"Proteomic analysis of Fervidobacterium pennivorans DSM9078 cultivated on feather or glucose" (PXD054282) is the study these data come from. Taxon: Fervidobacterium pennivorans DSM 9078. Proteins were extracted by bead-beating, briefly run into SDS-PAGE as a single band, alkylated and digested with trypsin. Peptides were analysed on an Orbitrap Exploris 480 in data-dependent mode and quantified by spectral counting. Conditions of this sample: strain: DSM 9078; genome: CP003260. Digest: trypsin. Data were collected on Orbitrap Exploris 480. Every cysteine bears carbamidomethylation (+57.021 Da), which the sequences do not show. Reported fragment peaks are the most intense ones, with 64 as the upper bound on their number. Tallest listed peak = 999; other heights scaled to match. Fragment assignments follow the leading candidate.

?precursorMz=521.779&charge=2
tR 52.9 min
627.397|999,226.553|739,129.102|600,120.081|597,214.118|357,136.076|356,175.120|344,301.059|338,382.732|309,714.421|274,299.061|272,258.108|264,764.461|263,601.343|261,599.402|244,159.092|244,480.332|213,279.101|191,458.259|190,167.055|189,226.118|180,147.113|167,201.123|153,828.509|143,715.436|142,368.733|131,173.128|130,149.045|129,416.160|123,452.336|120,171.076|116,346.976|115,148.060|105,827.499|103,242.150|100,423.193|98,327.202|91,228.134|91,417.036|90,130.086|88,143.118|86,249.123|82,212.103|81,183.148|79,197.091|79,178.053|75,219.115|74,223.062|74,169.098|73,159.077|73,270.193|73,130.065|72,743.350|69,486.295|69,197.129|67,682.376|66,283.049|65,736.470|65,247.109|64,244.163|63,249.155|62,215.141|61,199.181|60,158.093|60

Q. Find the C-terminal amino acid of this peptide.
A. That is glutamate (E).

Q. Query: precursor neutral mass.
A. 1041.543 Da [(m/z − 1.00728) × 2].

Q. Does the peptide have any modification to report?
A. Nope.

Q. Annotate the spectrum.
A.
- y1+, 148.060
- y2+, 279.101
- y3+, 416.160
- b2+, 270.193
- b4+, 480.332
- b5+, 627.397
- b6+, 764.461
- b6++, 382.732
- a4+, 452.336
- a5+, 599.402
- Imm-F, 120.081

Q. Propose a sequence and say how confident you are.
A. RIPIFHME
How sure: 0.95

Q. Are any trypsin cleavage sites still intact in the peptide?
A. Yes; the enzyme missed 1, after R1.